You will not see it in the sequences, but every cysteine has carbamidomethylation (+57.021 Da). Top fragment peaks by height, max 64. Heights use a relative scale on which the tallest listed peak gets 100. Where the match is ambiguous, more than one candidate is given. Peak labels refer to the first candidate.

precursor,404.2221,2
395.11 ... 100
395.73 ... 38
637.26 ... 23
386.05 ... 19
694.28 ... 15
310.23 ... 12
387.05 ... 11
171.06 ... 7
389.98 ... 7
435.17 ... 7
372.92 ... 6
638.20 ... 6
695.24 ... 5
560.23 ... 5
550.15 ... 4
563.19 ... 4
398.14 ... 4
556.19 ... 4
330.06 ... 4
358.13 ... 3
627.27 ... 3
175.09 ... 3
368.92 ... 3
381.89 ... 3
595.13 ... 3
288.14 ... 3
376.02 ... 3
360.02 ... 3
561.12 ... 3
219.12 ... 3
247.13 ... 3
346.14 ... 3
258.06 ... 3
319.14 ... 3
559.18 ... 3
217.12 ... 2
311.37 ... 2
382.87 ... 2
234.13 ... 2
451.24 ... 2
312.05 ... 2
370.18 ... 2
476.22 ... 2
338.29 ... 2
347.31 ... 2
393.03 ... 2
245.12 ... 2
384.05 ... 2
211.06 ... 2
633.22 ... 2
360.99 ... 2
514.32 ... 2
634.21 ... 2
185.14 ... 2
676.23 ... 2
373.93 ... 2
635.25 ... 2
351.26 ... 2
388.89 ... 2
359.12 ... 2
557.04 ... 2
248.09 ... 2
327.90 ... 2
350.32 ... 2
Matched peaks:
b2	171.06
y1	175.09
b3	258.06
y2	288.14
y5-H2O^2	310.23
precursor-H2O^2	395.11
y3	435.17
y4	550.15
y5	637.26
y5+i	638.20
y6	694.28
y6+i	695.24
Shortlist:
1. LGSDFIR	firm, 99%
Modifications: none; Elemental formula: C36H58N10O11; Monoisotopic mass: 806.4287 Da; Mass error: +1.2 ppm; Explained intensity: 49%; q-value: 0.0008; Protein: Transcriptional regulatory protein QseB (qseB, Q8XBS3); Position in protein: 201-207; Protein's organism: Escherichia coli; Precursor neutral mass: 806.430 Da; Residues the ladder does not order: none

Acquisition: This sample is of Escherichia coli origin. Recorded for this sample: method: C18 nanoLC, Orbitrap Fusion Lumos, positive mode, DDA CID. The proteins underwent trypsin digestion. The fragments were produced by CID. Fragment tolerance: 0.5 m/z.